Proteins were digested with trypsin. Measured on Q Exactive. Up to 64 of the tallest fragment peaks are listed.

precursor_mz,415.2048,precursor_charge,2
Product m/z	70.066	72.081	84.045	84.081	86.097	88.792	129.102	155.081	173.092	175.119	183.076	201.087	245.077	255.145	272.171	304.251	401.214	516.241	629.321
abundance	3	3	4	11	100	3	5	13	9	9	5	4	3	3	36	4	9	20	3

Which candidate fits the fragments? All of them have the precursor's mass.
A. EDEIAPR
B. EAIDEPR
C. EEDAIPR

Option B.

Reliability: 0.99
Interpreted peaks: imm(P) at 70.066 | imm(E-H2O) at 84.045 | imm(L/I) at 86.097 | a(2) at 173.092 | y(1) at 175.119 | b(2)-H2O at 183.076 | b(2) at 201.087 | internal DE at 245.077 | y(2)-NH3 at 255.145 | y(2) at 272.171 | y(3) at 401.214 | y(4) at 516.241 | y(5) at 629.321